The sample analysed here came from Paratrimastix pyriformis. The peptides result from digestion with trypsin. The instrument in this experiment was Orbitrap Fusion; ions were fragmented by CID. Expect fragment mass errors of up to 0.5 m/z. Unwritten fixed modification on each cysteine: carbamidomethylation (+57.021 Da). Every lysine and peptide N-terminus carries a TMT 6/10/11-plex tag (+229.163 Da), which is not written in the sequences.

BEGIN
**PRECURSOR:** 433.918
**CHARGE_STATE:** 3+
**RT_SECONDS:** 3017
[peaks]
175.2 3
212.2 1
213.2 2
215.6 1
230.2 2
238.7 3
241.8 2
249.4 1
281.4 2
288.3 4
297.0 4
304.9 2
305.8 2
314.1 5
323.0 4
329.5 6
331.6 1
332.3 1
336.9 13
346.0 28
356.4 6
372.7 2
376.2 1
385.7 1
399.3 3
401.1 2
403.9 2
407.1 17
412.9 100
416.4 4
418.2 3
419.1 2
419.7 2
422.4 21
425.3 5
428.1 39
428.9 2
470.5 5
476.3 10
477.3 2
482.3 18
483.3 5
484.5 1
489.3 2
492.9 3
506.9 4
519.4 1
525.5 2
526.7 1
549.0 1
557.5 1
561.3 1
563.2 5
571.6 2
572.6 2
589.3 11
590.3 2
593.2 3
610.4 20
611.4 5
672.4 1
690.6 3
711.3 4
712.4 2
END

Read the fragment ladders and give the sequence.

Precursor neutral mass is 1298.732 Da (m/z 433.918, charge state 3+).

y ladder as read from the C-terminus, with water plus a proton (19.018) as the base:
y1 175.2: +156.2 = R
y2 288.3: +113.1 = L/I
y3 425.3: +137.0 = H
y4 482.3: +57.0 = G
y5 610.4: +128.1 = Q
y6 711.3: +100.9 = T
Remaining mass between the last y ion and MH+: 588.4 = a stretch that the mass alone does not identify

The b series goes from the N-terminus, and its starting value is a proton (1.007):
b2 476.3: +475.3 = perhaps D + M, or F + V, or M(+15.99) + V, after taking off the terminal +229.16 (order unknown)
b3 589.3: +113.0 = L/I
b4 690.6: +101.3 = T

Putting the steps together: <475.3>LTQGHLR. This is not a full sequence. Mass does not tell L from I, so L stands for either.

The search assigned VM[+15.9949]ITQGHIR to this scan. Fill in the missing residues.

[+229.1629]-VM[+15.9949] weighs 475.267, for the gap of 475.3.
The peptide's calculated mass is 1298.733 Da.

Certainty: 99%
Fragment matches:
  175.2 y1
  241.8 y4(2+)
  288.3 y2
  305.8 y5(2+)
  336.9 b4-H2O(2+)
  346.0 b4(2+)
  412.9 y7(2+)
  425.3 y3
  428.1 parent-H2O(3+)
  476.3 b2
  482.3 y4
  483.3 y4 isotope
  506.9 b7(2+)
  589.3 b3
  590.3 b3 isotope
  610.4 y5
  611.4 y5 isotope
  690.6 b4
  711.3 y6
  712.4 y6 isotope